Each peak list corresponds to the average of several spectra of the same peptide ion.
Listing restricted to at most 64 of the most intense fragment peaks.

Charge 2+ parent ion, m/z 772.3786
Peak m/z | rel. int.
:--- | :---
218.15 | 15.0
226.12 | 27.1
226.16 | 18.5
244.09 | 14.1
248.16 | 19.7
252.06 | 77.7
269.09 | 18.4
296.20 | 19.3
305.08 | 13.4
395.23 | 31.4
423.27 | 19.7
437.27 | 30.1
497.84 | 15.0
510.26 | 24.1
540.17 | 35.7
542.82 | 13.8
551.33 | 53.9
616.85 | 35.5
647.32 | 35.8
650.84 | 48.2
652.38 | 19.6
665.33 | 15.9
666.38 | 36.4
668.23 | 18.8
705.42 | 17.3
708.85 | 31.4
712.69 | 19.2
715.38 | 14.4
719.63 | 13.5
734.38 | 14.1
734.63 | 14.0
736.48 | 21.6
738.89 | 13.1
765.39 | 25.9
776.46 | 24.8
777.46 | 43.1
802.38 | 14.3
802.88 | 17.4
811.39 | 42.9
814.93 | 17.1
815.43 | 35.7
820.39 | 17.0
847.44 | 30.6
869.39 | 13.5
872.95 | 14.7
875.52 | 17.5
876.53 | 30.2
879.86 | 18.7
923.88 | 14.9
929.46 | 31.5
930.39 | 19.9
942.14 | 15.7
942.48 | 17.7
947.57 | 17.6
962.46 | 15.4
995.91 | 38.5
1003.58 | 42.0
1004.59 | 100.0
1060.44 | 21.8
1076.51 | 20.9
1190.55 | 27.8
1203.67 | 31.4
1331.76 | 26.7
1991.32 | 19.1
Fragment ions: b2 at 226.12, y2 at 248.16, y3 at 395.23, y4 at 510.26, y5 at 647.32, y7 at 847.44, y8 at 962.46, y9 at 1076.51, y10 at 1190.55
Possible identities:
  PQKNNDTVHDFTK (firm)
Molecular formula: C66H102N20O23 | Intensity explained: 14% | Protein: Cytosol non-specific dipeptidase (pepD, P15288) | Taxon: Escherichia coli | Order not fixed by the main ion series: P1-Q2, T7-V8, T12-K13

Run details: Material from Escherichia coli was analysed. The technique used to fragment the peptides was HCD.